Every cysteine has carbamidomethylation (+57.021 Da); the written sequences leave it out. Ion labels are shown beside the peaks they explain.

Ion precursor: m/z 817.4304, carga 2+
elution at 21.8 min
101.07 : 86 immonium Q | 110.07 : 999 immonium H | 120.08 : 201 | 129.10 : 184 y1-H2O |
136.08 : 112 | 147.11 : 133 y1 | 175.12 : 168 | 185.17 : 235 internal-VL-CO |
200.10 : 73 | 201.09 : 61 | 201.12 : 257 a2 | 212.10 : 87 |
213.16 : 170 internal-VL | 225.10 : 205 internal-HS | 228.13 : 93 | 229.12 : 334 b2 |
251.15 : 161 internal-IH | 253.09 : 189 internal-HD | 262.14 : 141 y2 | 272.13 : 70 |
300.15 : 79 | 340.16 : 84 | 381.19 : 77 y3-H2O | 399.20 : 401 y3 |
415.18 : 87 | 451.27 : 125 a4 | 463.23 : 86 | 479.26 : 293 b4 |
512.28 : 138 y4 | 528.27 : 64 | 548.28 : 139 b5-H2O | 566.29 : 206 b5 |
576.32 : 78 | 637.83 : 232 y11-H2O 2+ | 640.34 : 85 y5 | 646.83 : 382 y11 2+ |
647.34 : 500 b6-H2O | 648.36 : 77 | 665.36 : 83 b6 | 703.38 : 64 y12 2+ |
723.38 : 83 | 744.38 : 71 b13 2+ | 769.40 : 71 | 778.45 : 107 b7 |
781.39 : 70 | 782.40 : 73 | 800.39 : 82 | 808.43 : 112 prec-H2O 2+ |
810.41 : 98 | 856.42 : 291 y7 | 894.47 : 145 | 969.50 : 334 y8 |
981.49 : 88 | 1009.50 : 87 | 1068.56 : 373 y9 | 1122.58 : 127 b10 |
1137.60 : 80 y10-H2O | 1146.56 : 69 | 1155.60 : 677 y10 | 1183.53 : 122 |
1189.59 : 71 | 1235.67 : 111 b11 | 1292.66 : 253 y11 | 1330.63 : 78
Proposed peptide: DLIHSVLSEQLHDK
How sure: confident, 99%
PTMs: none
Theoretical neutral mass: 1632.8471 Da
Mass error: -0.5 ppm
Intensity explained: 77%
Taxon: Vibrio cholerae

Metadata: The sample material stems from Vibrio cholerae O1 biovar El Tor str. N16961. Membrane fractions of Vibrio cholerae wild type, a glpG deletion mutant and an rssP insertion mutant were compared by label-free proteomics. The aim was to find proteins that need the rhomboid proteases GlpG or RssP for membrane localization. The sample: strain: N16961; material: membrane fraction; fraction: gel band 10. The digest was prepared with trypsin. Acquisition instrument: Orbitrap Fusion Lumos.